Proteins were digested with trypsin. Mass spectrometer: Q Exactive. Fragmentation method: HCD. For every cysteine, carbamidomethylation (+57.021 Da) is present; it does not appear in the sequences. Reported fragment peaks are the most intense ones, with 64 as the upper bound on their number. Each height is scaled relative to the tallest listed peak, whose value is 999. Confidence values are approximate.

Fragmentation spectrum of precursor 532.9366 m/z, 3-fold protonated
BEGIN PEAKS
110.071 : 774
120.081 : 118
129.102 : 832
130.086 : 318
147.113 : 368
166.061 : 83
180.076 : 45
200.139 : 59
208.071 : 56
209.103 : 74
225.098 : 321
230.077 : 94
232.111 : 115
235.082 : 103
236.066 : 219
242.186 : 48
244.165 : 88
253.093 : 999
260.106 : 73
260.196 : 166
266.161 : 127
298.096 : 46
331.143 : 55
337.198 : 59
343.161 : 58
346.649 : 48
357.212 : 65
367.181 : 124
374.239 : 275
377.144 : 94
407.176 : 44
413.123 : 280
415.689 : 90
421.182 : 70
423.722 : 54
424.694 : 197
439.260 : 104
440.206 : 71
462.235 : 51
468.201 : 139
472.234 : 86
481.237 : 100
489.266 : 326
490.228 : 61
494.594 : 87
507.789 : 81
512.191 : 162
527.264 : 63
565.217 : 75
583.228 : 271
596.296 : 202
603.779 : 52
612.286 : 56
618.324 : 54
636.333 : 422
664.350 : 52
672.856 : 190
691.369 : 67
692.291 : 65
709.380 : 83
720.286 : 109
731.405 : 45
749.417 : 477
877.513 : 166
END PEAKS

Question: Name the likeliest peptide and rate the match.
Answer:
1. DHCVAHKLFN[Deamidated]NLK - firm

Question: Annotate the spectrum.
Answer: immonium H at 110.071, immonium F at 120.081, y1-18 at 129.102, y1-17 at 130.086, y1 at 147.113, int AH at 209.103, a2 at 225.098, int N[Deamidated]N at 230.077, int CV-28 at 232.111, b2-18 at 235.082, y2-18 at 242.186, b2 at 253.093, int CV at 260.106, y2 at 260.196, int HK at 266.161, int HC at 298.096, int CVA at 331.143, int AHK at 337.198, int N[Deamidated]NL at 343.161, y3-17 at 357.212, y3 at 374.239, int FN[Deamidated]N at 377.144, b3 at 413.123, b7-18(2+) at 415.689, b7(2+) at 424.694, y7(2+) at 439.260, int HCVA at 468.201, y4-17 at 472.234, b8(2+) at 481.237, y4 at 489.266, int LFN[Deamidated]N at 490.228, y12(3+) at 494.594, y8(2+) at 507.789, b4 at 512.191, p-17(3+) at 527.264, b5-18 at 565.217, b5 at 583.228, b10(2+) at 612.286, y5 at 636.333, y11-17(2+) at 664.350, y11(2+) at 672.856, a6 at 692.291, b6 at 720.286, y6 at 749.417, y7 at 877.513